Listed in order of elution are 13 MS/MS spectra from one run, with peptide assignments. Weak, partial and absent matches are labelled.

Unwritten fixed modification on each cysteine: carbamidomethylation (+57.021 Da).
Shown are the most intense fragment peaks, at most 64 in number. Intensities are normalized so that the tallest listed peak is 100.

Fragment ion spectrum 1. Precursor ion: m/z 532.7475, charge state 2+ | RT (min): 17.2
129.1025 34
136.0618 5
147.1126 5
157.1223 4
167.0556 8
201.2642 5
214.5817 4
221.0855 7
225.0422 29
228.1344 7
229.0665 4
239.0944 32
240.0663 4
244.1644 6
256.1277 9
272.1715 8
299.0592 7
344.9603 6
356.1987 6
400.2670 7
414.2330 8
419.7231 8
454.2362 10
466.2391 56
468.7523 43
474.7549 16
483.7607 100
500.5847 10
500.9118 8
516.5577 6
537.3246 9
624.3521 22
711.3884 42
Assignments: y1-H2O = 129.1025, y1 = 147.1126, y2 = 244.1644, b3-H3PO4 = 256.1277, y6^2 = 356.1987, y3 = 400.2670, precursor-H3PO4^2 = 483.7607, y4 = 537.3246, y5 = 624.3521, y6 = 711.3884
Peptide call: S[+79.9663]SVSSHRPK (0.75) / SS[+79.9663]VSSHRPK (0.20)

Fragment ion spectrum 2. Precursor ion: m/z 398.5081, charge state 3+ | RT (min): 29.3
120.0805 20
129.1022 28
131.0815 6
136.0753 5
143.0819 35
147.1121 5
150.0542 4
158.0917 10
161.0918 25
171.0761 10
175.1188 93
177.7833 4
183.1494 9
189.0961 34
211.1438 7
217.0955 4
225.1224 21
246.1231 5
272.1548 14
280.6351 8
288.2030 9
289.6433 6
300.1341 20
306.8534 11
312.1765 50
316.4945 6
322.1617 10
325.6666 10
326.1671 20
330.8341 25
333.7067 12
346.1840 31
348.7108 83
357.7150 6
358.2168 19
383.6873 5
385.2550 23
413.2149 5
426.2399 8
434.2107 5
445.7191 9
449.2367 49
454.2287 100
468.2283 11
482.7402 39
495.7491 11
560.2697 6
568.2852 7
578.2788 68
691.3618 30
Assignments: imm. F = 120.0805, y1-NH3 = 158.0917, a2 = 161.0918, b2-H2O = 171.0761, y1 = 175.1188, y3^2 = 225.1224, y4-H2O^2 = 280.6351, y4^2 = 289.6433, y2 = 312.1765, y5^2 = 346.1840, y3 = 449.2367, y7-H3PO4^2 = 454.2287, y4-H2O = 560.2697, y4 = 578.2788, y5 = 691.3618
Peptide call: STS[+79.9663]FIEHHR (0.90)
Molecular formula: C48H73N16O18P

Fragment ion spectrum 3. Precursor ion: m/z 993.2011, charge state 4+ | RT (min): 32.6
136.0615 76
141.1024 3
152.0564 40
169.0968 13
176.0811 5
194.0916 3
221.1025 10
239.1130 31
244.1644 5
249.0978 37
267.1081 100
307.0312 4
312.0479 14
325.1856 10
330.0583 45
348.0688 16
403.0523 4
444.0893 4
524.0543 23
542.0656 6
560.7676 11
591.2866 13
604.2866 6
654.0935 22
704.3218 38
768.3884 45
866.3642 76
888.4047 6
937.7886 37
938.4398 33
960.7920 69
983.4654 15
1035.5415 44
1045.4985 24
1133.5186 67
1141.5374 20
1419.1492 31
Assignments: internal-PA-CO = 141.1024, internal-PA = 169.0968, a2 = 239.1130, y2 = 244.1644, b2-H2O = 249.0978, b2 = 267.1081, internal-PVQ = 325.1856, b10^2 = 560.7676, b5 = 591.2866, b11^2 = 604.2866, b13^2 = 704.3218, y8-H3PO4 = 768.3884, y8 = 866.3642, b17^2 = 888.4047, b9 = 983.4654, y11-H3PO4 = 1035.5415, y11 = 1133.5186, b29^2 = 1419.1492
Peptide call: HEPVQPSAHHSAEPAEAGKAETSEGSGSAPAVPEASAS[+79.9663]PK (0.70) / HEPVQPSAHHSAEPAEAGKAETSEGSGSAPAVPEAS[+79.9663]ASPK (0.20)

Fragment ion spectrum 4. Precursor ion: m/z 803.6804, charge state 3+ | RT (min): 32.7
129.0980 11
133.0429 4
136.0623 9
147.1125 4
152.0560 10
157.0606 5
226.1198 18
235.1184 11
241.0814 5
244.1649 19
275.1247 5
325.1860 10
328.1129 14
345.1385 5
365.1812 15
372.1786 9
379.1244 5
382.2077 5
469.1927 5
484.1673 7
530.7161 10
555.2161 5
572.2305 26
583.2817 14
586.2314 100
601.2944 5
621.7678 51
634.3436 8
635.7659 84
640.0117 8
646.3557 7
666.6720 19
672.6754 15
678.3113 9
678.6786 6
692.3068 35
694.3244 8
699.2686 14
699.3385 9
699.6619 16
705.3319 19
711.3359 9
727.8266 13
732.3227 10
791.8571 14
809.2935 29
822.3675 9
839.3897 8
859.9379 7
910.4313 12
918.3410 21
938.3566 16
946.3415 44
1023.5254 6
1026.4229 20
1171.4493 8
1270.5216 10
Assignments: imm. C(cam) = 133.0429, y1 = 147.1125, internal-PQ = 226.1198, internal-PH = 235.1184, b2 = 241.0814, y2 = 244.1649, internal-HH = 275.1247, internal-PQV = 325.1860, b3 = 328.1129, y8-H3PO4^2 = 365.1812, internal-PHH = 372.1786, y9-H2O^2 = 469.1927, y5 = 555.2161, b10^2 = 586.2314, y7-H3PO4 = 601.2944, b11^2 = 635.7659, b12^2 = 692.3068, y7 = 699.2686, b13^2 = 727.8266, b14^2 = 791.8571, b7 = 809.2935, y9-NH3 = 938.3566, b8 = 946.3415, y10 = 1026.4229, b10 = 1171.4493, b11 = 1270.5216
Peptide call: [-17.0265]-QESCSPHHPQVLAQQGSGSS[+79.9663]PK (0.80) / [-17.0265]-QESCSPHHPQVLAQQGSGS[+79.9663]SPK (0.15)

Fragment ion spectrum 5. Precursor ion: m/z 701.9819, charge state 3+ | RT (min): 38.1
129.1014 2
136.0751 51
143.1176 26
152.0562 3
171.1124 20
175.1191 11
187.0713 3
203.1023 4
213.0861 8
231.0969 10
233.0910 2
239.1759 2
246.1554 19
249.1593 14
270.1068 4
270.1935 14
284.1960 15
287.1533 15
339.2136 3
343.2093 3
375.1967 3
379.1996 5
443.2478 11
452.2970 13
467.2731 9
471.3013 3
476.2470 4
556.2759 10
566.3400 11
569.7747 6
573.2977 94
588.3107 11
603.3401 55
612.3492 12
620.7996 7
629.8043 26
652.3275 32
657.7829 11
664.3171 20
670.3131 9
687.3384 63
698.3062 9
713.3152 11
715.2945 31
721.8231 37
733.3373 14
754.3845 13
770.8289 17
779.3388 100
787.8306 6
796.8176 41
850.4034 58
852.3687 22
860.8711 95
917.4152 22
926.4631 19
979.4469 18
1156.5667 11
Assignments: imm. Y = 136.0751, y1 = 175.1191, y2 = 246.1554, b2 = 270.1935, y5^2 = 287.1533, b3-H3PO4 = 339.2136, y3 = 375.1967, b4-H3PO4 = 467.2731, y4 = 476.2470, y5-NH3 = 556.2759, b5-H3PO4 = 566.3400, y5 = 573.2977, b5 = 664.3171, y6-NH3 = 670.3131, y6 = 687.3384, b6-H2O = 733.3373, y7 = 850.4034, b9-H3PO4 = 926.4631, y8 = 979.4469, b11-H3PO4 = 1156.5667
Peptide call: RIS[+79.9663]QVSSGETEYNPTEAR (0.99)
Molecular formula: C83H135N26O36P
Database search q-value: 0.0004

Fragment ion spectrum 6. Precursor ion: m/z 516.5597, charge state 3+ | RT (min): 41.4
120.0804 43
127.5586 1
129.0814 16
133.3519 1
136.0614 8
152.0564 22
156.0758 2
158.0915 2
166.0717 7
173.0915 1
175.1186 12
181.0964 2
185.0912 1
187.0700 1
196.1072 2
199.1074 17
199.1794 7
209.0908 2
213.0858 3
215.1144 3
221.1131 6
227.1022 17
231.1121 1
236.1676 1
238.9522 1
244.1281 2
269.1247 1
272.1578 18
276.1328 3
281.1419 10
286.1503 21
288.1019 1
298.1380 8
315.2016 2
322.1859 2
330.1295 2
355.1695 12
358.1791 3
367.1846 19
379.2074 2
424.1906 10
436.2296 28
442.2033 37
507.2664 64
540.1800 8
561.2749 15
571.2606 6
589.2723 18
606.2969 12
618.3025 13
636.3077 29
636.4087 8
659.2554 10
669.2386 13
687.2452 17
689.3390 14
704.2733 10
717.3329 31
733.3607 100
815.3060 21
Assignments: imm. F = 120.0804, y1-NH3 = 158.0915, y1 = 175.1186, internal-PE-CO = 199.1074, internal-PE-H2O = 209.0908, y2-NH3 = 215.1144, internal-PE = 227.1022, b2-NH3 = 269.1247, internal-FQ = 276.1328, b2 = 286.1503, internal-PEA = 298.1380, b3-H3PO4 = 355.1695, y7-H2O^2 = 358.1791, y7^2 = 367.1846, y3 = 379.2074, y4 = 436.2296, b4-H3PO4 = 442.2033, y5 = 507.2664, b4 = 540.1800, b5-H3PO4 = 589.2723, y6-H2O = 618.3025, y6 = 636.3077, a5 = 659.2554, b5-H2O = 669.2386, b5 = 687.2452, b6-H3PO4 = 717.3329, y7 = 733.3607, b6 = 815.3060
Peptide call: RES[+79.9663]SFQPEAGFGR (0.85) / RESS[+79.9663]FQPEAGFGR (0.10)
Molecular formula: C63H95N20O24P
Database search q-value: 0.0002

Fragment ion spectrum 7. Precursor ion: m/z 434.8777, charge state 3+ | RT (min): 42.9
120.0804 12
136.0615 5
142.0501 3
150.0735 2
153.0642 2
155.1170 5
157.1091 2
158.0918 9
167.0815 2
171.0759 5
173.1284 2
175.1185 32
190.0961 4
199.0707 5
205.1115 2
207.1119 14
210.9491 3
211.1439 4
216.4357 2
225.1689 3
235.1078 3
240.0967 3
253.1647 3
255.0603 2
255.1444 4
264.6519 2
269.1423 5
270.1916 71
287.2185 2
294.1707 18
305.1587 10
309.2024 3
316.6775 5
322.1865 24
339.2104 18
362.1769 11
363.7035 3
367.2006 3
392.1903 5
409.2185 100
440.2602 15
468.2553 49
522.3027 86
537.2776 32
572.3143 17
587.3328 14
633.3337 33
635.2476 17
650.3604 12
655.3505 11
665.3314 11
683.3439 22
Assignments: imm. F = 120.0804, y1-H2O = 157.1091, y1-NH3 = 158.0918, y1 = 175.1185, y3^2 = 205.1115, internal-SF-CO = 207.1119, internal-SF = 235.1078, b2-NH3 = 253.1647, b2 = 270.1916, y2-NH3 = 305.1587, y5-H2O^2 = 316.6775, y2 = 322.1865, b3-H3PO4 = 339.2104, y3-NH3 = 392.1903, y3 = 409.2185, b4-H3PO4 = 468.2553, y4 = 522.3027, y5-NH3 = 633.3337, b5-H2O = 635.2476, y5 = 650.3604, b6-H3PO4 = 683.3439
Peptide call: RLS[+79.9663]ESQLSFR (0.98)
Molecular formula: C52H88N17O20P
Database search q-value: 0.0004

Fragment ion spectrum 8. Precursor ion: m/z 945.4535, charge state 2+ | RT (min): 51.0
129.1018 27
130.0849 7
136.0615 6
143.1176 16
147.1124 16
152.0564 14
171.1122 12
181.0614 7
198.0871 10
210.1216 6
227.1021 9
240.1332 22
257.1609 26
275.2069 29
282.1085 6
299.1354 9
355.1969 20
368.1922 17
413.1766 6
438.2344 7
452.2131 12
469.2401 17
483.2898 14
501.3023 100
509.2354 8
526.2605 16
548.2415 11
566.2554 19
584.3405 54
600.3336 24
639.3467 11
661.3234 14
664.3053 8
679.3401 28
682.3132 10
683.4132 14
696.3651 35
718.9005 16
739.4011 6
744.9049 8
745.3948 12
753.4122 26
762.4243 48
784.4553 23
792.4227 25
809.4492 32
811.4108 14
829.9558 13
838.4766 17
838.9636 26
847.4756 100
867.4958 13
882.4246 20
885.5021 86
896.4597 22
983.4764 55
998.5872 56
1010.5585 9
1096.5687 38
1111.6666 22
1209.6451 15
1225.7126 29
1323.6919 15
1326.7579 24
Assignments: y1-H2O = 129.1018, y1-NH3 = 130.0849, a2 = 143.1176, y1 = 147.1124, b2 = 171.1122, internal-PE = 227.1021, b3-H3PO4 = 240.1332, y2 = 275.2069, internal-PEK = 355.1969, b4-H3PO4 = 368.1922, b5-H3PO4 = 469.2401, y4-H2O = 483.2898, y4 = 501.3023, y5-H3PO4 = 584.3405, y5-H2O = 664.3053, y5 = 682.3132, y6-H3PO4 = 683.4132, b7-H3PO4 = 696.3651, y7-H3PO4 = 784.4553, b8-H3PO4 = 809.4492, y14-H3PO4^2 = 811.4108, y7 = 882.4246, y8-H3PO4 = 885.5021, precursor-H3PO4^2 = 896.4597, y8 = 983.4764, y9-H3PO4 = 998.5872, y9 = 1096.5687, y10-H3PO4 = 1111.6666, y10 = 1209.6451, y11-H3PO4 = 1225.7126, y11 = 1323.6919, y12-H3PO4 = 1326.7579
Peptide call: GIS[+79.9663]QTNLITTVT[+79.9663]PEKK (0.98)
Molecular formula: C75H134N20O32P2

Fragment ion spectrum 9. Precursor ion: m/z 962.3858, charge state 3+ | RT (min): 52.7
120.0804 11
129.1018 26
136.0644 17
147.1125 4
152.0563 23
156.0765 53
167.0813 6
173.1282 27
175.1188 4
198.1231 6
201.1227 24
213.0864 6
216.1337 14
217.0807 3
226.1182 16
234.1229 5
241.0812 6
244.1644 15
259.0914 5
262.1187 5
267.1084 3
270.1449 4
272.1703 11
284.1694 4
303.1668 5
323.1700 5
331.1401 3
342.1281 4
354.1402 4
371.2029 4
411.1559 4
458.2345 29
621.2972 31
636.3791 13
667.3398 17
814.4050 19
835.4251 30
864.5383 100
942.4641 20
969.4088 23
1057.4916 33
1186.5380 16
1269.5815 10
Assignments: imm. F = 120.0804, y1 = 156.0765, a2 = 173.1282, internal-SK-H2O = 198.1231, b2 = 201.1227, internal-SK = 216.1337, internal-EE-H2O = 241.0812, internal-EE = 259.0914, internal-HE = 267.1084, y2 = 284.1694, internal-SSK = 303.1668, internal-SHE = 354.1402, y3 = 371.2029, y4 = 458.2345, y5 = 621.2972, b6 = 667.3398, b7 = 814.4050, y7 = 835.4251, b8 = 942.4641, b9 = 1057.4916, b10 = 1186.5380, b11-H3PO4 = 1269.5815
Peptide call: SLLSHEFQDET[+79.9663]DT[+79.9663]EEETLYSSKH (0.85) / SLLSHEFQDET[+79.9663]DTEEET[+79.9663]LYSSKH (0.05) / SLLSHEFQDETDT[+79.9663]EEET[+79.9663]LYSSKH (0.05)
Molecular formula: C116H175N29O53P2
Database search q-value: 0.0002

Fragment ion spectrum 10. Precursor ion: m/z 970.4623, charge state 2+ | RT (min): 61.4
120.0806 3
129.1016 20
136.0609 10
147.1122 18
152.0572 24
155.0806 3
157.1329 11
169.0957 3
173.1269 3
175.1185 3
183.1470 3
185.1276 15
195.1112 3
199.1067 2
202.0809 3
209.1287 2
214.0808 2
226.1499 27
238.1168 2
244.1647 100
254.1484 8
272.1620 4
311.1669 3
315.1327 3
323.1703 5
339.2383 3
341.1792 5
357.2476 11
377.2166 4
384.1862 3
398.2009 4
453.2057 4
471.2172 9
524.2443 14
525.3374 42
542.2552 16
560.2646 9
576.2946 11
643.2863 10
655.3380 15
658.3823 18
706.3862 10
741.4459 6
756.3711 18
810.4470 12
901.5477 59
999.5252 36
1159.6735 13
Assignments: y1-H2O = 129.1016, y1 = 147.1122, a2 = 157.1329, internal-PA = 169.0957, b2 = 185.1276, internal-PP = 195.1112, internal-SGG = 202.0809, y2 = 244.1647, b3-H2O = 254.1484, b3 = 272.1620, y3-H2O = 339.2383, b4-H2O = 341.1792, y3 = 357.2476, b5-H2O = 398.2009, y5 = 525.3374, b7-H2O = 542.2552, b7 = 560.2646, internal-PPLS[+79.9663]PA = 643.2863, b8-H2O = 655.3380, y9-H3PO4 = 901.5477, y9 = 999.5252
Peptide call: ALSSGGSITS[+79.9663]PPLS[+79.9663]PALPK (0.75) / ALSSGGSIT[+79.9663]SPPLS[+79.9663]PALPK (0.10) / ALSSGGS[+79.9663]ITSPPLS[+79.9663]PALPK (0.05)

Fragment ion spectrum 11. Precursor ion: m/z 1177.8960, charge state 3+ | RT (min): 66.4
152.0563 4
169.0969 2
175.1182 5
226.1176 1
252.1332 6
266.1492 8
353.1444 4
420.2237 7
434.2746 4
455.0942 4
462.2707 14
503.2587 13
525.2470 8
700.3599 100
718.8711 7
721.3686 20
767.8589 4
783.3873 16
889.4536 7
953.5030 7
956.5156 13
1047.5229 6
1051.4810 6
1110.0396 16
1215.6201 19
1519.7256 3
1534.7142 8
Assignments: internal-PA = 169.0969, y1 = 175.1182, internal-PAG = 226.1176, internal-PPG = 252.1332, internal-PPA = 266.1492, internal-PAPPG = 420.2237, internal-PPAPV = 462.2707, b6 = 525.2470, y6 = 700.3599, y14-H3PO4^2 = 718.8711, b8 = 721.3686, y14^2 = 767.8589, y7-H3PO4 = 783.3873, b10 = 889.4536, y9-H3PO4 = 953.5030, b12 = 1047.5229, y9 = 1051.4810, y22-H3PO4^2 = 1110.0396, b14 = 1215.6201, y14 = 1534.7142
Peptide call: GAMPPAPVPAGTPAPPGPATMMPDGTLGLT[+79.9663]PPTTER (0.90)
Molecular formula: C151H244N39O50PS3
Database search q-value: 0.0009

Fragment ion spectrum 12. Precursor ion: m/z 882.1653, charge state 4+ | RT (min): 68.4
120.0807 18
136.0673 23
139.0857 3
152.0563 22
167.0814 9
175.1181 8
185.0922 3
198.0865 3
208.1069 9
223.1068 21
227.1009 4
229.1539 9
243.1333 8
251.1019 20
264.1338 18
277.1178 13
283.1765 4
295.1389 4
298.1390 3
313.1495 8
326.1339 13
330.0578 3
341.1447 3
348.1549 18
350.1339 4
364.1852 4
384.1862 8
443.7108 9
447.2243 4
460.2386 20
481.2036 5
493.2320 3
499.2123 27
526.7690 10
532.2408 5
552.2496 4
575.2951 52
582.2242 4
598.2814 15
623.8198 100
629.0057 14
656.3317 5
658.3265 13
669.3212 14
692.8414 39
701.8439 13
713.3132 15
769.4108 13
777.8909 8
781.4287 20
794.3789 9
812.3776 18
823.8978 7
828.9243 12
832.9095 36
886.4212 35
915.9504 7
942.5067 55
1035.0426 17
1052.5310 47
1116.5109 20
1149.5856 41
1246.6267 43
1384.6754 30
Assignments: imm. F = 120.0807, internal-PS-H2O = 167.0814, y1 = 175.1181, internal-PS = 185.0922, a2 = 223.1068, internal-IE = 243.1333, b2 = 251.1019, internal-FE = 277.1178, internal-PSQ-H2O = 295.1389, internal-PSQ = 313.1495, internal-FEA = 348.1549, internal-EGY = 350.1339, b3 = 364.1852, internal-PSQA = 384.1862, internal-YVPS = 447.2243, b4 = 493.2320, internal-PSQAD = 499.2123, y9^2 = 526.7690, b5-H2O = 532.2408, y10^2 = 575.2951, internal-PSQADV = 598.2814, y11^2 = 623.8198, y5 = 656.3317, y12-H3PO4^2 = 658.3265, y13-H3PO4^2 = 701.8439, b6 = 713.3132, y6 = 769.4108, b7-H2O = 794.3789, b7 = 812.3776, y9 = 1052.5310, y10 = 1149.5856, y11 = 1246.6267
Peptide call: SYIEGYVPSQADVAVFEAVSS[+79.9663]PPPADLCHALR (0.85) / SYIEGYVPSQADVAVFEAVS[+79.9663]SPPPADLCHALR (0.05)
Molecular formula: C154H234N39O52PS

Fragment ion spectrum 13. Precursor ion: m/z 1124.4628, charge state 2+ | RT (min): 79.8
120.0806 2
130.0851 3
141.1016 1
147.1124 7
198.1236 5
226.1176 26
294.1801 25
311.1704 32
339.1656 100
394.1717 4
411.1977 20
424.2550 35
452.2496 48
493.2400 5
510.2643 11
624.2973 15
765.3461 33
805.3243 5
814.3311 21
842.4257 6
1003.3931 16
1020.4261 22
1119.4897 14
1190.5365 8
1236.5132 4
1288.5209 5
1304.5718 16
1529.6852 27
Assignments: imm. F = 120.0806, y1-NH3 = 130.0851, y1 = 147.1124, internal-PQ-CO = 198.1236, internal-PQ = 226.1176, y2 = 294.1801, a3 = 311.1704, b3 = 339.1656, internal-APQN = 411.1977, a4 = 424.2550, b4 = 452.2496, internal-PQNAV = 510.2643, y5 = 624.2973, y14-H3PO4^2 = 814.3311
Peptide call: [-17.0265]-QNLLAPQNAVS[+79.9663]S[+79.9663]EETNDFK (0.85)
Molecular formula: C89H140N24O40P2
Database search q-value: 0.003

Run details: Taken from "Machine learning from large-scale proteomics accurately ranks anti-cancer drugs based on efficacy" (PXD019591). The sample analysed here came from Homo sapiens. Urea lysis, trypsin digestion, Oasis HLB desalting, TiO2 phosphopeptide enrichment; LC-MS/MS on Dionex UltiMate 3000 with Q Exactive Plus, 60 min gradient, data-dependent HCD acquisition. Conditions of this sample: material: cancer cell line. The proteins had been digested by trypsin. Instrument: Q Exactive Plus.